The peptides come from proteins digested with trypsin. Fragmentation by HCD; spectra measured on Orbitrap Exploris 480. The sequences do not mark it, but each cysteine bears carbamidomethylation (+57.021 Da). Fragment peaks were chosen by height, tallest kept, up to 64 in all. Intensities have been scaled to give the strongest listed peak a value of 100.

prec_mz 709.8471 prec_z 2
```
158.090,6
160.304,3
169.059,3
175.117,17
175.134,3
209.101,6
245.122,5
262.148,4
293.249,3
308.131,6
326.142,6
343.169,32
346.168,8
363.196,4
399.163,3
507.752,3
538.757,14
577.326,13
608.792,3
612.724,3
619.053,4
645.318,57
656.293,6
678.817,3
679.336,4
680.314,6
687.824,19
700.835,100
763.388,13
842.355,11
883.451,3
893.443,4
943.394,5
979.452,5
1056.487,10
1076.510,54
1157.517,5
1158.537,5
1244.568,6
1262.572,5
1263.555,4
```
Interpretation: EGRPSEGETLTSR
Assignment confidence: 99%
Chemical formula: C56H95N19O24 | Theoretical neutral mass: 1417.6797 Da | Precursor mass error: -0.1 ppm | Explained intensity: 81% | Cleavages seen: 9 of 12 | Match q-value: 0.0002 | Measured neutral mass: 1417.680 Da
Peak assignments:
m/z 700.835: precursor-H2O^2
m/z 645.318: y12^2
m/z 1076.510: y10
m/z 343.169: b3
m/z 175.117: y1
m/z 538.757: y10^2
m/z 577.326: y5
m/z 763.388: y7
m/z 842.355: b8
m/z 1056.487: b10
m/z 346.168: y3-NH3
m/z 1244.568: b12
m/z 158.090: y1-NH3
m/z 326.142: b3-NH3
m/z 656.293: b6
m/z 943.394: b9
m/z 245.122: y2-NH3
m/z 979.452: y9
m/z 1157.517: b11
m/z 262.148: y2
m/z 363.196: y3
m/z 169.059: b2-H2O